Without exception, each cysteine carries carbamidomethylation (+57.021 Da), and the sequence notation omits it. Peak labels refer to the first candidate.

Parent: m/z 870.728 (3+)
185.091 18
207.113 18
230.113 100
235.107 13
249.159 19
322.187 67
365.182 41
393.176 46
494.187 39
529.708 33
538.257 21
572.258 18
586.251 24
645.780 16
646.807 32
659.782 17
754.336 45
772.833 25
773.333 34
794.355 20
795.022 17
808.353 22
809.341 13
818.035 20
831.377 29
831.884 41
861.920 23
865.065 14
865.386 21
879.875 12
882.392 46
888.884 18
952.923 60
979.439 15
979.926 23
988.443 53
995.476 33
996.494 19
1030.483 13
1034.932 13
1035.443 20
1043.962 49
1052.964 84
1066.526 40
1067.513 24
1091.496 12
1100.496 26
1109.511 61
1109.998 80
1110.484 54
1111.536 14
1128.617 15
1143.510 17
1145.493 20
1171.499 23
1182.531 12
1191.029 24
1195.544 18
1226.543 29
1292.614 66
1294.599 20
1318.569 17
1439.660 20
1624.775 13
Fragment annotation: 322.187 is y2, 538.257 is y4, 754.336 is y6, 882.392 is y7, 995.476 is y8, 1066.526 is y9, 1195.544 is y10, 1292.614 is y11, 646.807 is y11^2, 1439.660 is y12, 888.884 is y15^2, 952.923 is y17^2, 988.443 is y18^2, 1052.964 is y19^2, 1109.511 is y20^2, 1191.029 is y21^2, 794.355 is y21^3, 1226.543 is y22^2, 818.035 is y22^3, 230.113 is b3, 393.176 is b4, 1171.499 is b12, 1318.569 is b13, 865.386 is y7-NH3, 879.875 is y15-H2O^2, 979.439 is y18-H2O^2, 979.926 is y18-NH3^2, 1043.962 is y19-H2O^2, 1100.496 is y20-H2O^2, 1182.531 is y21-NH3^2, 365.182 is a4, 865.065 is precursor-NH3^3, 207.113 is AY-CO internal, 235.107 is AY internal
Assignment: SAAYIEAGADAIFPEALQSESEFR plus a calcium ion in place of two protons (+37.947 Da), site not determined
How sure: 0.90
Also possible: none close
Species: Bacillus atrophaeus

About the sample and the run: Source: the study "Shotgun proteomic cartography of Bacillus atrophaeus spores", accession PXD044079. The sample is from Bacillus atrophaeus ATCC 9372. Recorded for this sample: strain: ATCC 9372; material: spores; extract: SDS-PAGE single band, trypsin digest. Digestion of the proteins employed trypsin. Acquisition was done on Q Exactive HF.